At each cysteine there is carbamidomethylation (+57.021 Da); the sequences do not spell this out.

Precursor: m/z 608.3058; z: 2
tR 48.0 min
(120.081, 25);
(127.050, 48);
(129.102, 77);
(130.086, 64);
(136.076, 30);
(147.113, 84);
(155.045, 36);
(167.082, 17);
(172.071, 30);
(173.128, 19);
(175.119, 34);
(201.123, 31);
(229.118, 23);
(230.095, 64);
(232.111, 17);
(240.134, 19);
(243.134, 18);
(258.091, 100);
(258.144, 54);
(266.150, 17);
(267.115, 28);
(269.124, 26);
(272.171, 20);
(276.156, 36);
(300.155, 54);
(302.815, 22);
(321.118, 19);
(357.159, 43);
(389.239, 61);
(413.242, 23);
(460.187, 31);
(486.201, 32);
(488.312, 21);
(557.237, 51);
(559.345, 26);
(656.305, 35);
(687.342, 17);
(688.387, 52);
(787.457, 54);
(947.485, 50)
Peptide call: GNPCVEAVLEK (confidence 0.99)
Modified residues: only the fixed ones | Chemical formula: C51H86N14O18S | Error: +0.4 ppm | Explained intensity: 62% | Bonds covered: 9 of 10 | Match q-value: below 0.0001 | Organism: Proteus mirabilis | Order not fixed by the main ion series: G1-N2
Fragment ions:
m/z 129.10: y1-18
m/z 130.09: y1-17
m/z 147.11: y1
m/z 155.05: b2-17
m/z 172.07: b2
m/z 258.14: y2-18
m/z 269.12: b3
m/z 276.16: y2
m/z 300.16: int. VEA
m/z 357.16: int. PCV
m/z 389.24: y3
m/z 413.24: int. EAVL
m/z 460.19: int. CVEA
m/z 486.20: int. PCVE
m/z 488.31: y4
m/z 557.24: int. PCVEA
m/z 559.35: y5
m/z 656.31: int. PCVEAV
m/z 688.39: y6
m/z 787.46: y7
m/z 947.49: y8

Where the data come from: Species listed for the study: Candida albicans and Proteus mirabilis HI4320. The sample: strain: HI4320; medium: KBM cell culture medium; treatment: none (unconditioned medium); time: 5 h. Protease used: trypsin. Data were collected on Q Exactive HF.